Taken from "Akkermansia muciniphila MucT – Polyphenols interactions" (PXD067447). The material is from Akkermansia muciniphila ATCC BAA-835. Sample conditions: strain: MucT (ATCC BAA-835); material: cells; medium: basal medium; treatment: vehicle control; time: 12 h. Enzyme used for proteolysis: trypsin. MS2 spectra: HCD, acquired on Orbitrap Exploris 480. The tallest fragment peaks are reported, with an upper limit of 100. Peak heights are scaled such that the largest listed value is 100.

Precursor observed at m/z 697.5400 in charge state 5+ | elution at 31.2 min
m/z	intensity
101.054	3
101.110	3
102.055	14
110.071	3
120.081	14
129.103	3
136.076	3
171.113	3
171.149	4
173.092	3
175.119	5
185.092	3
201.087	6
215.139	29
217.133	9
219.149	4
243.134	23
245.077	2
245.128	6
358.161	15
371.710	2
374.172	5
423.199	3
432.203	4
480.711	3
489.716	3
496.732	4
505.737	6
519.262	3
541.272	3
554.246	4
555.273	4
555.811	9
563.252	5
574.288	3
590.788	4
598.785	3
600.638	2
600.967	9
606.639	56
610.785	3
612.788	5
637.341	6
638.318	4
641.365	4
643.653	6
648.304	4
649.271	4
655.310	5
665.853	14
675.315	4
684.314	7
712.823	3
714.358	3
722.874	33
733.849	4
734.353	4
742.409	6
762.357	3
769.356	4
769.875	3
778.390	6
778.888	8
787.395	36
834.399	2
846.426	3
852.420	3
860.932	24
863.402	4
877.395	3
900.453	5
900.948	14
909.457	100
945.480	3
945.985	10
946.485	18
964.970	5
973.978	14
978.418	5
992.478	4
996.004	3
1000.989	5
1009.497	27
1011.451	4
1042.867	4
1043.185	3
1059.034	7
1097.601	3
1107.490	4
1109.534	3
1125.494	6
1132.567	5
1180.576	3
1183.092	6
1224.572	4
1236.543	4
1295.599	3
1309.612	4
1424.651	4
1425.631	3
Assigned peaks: 102.06 (immonium E), 110.07 (immonium H), 120.08 (immonium F), 136.08 (immonium Y), 171.11 (internal VA), 173.09 (internal AE-28), 175.12 (y1), 201.09 (internal AE), 215.14 (a2), 217.13 (internal PF-28), 243.13 (b2), 245.08 (internal ED), 245.13 (internal PF), 358.16 (b3), 374.17 (internal EPF), 555.81 (y10^2), 574.29 (y15^3), 606.64 (y16^3), 610.79 (b11^2), 637.34 (y11^2), 649.27 (internal PNDANH), 665.85 (y12^2), 675.32 (b12-18^2), 684.31 (b12^2), 714.36 (y13-17^2), 722.87 (y13^2), 733.85 (b13^2), 734.35 (b13^2+i), 778.39 (y14-18^2), 778.89 (y14-17^2), 787.40 (y14^2), 852.42 (y15-17^2), 860.93 (y15^2), 900.45 (y16-18^2), 900.95 (y16-17^2), 909.46 (y16^2), 964.97 (y17-18^2), 973.98 (y17^2), 1000.99 (y18-17^2), 1009.50 (y18^2), 1059.03 (y19^2), 1132.57 (y20^2), 1183.09 (y21^2)
Proposed peptides: {"IEDPNDANHLTFVAEPFENGYGHTLGNSLRR": "99%"}
PTMs: none; Molecular formula: C152H227N45O50; Calculated monoisotopic mass: 3482.6603 Da; Precursor error: +0.9 ppm; Matched intensity: 70%; Cleavages seen: 15 of 30; Protein match: DNA-directed RNA polymerase subunit alpha (rpoA, B2UL53); Organism: Akkermansia muciniphila; Observed mass: 3482.664 Da; Order not fixed by the main ion series: I1-E2, P4-L10, G22-R30